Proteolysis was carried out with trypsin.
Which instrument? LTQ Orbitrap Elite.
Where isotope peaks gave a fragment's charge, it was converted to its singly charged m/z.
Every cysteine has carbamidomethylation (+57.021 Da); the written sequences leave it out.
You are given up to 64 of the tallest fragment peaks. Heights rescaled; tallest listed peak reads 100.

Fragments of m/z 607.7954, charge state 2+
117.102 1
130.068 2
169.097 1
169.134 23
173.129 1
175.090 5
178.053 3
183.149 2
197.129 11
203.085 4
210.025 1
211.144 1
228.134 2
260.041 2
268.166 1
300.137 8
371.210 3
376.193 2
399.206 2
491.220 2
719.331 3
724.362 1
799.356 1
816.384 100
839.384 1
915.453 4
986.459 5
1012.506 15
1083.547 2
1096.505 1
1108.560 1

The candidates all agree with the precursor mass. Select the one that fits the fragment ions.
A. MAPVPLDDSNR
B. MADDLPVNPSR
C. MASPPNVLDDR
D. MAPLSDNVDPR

Answer: A
The b and y ion matches total 11 for A, 3 for B, 3 for C and 5 for D.

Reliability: very high, 99%
Peaks accounted for: 169.097 internal AP | 169.134 internal PV-CO | 175.090 a2 | 183.149 internal PL-CO | 197.129 internal PV | 203.085 b2 | 211.144 internal PL | 268.166 internal APV | 300.137 b3 | 371.210 a4 | 376.193 y3 | 399.206 b4 | 491.220 y4 | 719.331 y6 | 724.362 b7 | 799.356 y7-NH3 | 816.384 y7 | 915.453 y8 | 1012.506 y9 | 1083.547 y10